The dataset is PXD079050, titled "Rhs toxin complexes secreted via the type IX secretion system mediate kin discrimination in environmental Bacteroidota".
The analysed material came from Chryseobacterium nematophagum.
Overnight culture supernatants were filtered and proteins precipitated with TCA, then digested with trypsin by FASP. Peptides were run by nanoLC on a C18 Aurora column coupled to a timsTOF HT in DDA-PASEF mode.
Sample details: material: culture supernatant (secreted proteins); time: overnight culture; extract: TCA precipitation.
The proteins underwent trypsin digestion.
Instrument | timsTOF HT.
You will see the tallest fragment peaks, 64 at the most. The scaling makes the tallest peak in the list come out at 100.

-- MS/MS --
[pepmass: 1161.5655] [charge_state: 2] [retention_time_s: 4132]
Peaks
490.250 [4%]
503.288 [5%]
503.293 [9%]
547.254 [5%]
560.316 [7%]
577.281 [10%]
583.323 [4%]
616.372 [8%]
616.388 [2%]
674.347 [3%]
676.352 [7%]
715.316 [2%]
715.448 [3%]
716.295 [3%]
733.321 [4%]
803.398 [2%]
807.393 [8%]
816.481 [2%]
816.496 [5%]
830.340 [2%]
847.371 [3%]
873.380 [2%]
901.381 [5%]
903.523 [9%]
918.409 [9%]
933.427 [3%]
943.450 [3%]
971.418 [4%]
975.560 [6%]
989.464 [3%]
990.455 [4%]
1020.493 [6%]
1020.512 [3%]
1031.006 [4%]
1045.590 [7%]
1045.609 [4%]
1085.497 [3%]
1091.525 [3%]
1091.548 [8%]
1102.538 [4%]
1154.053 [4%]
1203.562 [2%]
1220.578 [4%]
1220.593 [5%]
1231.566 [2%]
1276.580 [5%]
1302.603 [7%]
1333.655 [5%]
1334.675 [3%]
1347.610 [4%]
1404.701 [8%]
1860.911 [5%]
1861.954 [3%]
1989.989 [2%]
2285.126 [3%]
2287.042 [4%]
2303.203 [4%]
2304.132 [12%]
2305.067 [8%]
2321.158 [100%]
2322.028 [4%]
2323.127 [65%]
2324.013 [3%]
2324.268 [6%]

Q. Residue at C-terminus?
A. Lysine, K.

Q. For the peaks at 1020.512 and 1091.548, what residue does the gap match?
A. Peak-to-peak difference 71.036; matches alanine (A), residue mass 71.037.

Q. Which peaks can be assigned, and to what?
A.
- y4, 490.250
- b5, 547.254
- y5, 577.281
- y6, 676.352
- b6-H2O, 715.316
- b6-NH3, 716.295
- b6, 733.321
- y7, 807.393
- b7-NH3, 830.340
- b7, 847.371
- b8-NH3, 901.381
- b8, 918.409
- b9-H2O, 971.418
- b9, 989.464
- y10, 1020.512
- b10-NH3, 1085.497
- y11, 1091.548
- b10, 1102.538
- y12-NH3, 1203.562
- y12, 1220.578
- b11, 1231.566
- b12, 1302.603
- y13, 1333.655
- y14, 1404.701

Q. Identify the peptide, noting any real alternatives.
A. DFGLNWNAALEAGGVMVSDEVK [confident, 99%]